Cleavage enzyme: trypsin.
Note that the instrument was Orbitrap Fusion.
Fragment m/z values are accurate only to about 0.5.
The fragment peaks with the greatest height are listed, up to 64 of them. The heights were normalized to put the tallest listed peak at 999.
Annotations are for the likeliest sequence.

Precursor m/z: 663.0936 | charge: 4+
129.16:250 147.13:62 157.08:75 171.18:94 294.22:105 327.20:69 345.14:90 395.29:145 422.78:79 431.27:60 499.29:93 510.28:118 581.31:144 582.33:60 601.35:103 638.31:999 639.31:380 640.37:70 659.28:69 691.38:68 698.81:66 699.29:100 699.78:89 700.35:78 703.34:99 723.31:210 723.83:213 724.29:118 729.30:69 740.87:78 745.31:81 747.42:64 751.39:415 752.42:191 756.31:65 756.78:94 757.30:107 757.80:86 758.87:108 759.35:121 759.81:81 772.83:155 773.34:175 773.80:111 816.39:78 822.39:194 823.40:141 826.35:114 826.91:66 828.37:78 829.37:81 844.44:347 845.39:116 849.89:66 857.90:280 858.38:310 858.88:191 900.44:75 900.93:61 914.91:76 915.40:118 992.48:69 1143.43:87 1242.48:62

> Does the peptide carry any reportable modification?
Yes, namely carbamidomethylation on C9 and oxidation on M10.

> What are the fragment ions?
- y1 +K, 147.13
- y2 +F, 294.22
- y3 +T, 395.29
- y4 +D, 510.28
- y5 +A, 581.31
- y6 +G, 638.31
- y7 +L, 751.39
- y8 +A, 822.39
- y10 +GL, 992.48
- b5, 499.29
- b7 +FG, 703.34
- b8 +I, 816.39
- b12²⁺, 659.28
- b13²⁺ +Q, 723.83
- b14²⁺ +V, 773.34
- b16²⁺ +LG, 858.38
- y1-H2O, 129.16
- b2-H2O, 157.08
- y5 isotope, 582.33
- y6 isotope, 639.31
- y7 isotope, 752.42

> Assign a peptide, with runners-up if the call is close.
1) SSKPVFGIC[Carbamidomethyl]M[Oxidation]GHQVLGLALGADTFK, firm

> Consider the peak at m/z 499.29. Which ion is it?
m/z: 499.29 | Ion: b5 | Description: the first 5 residues (SSKPV), charge 1+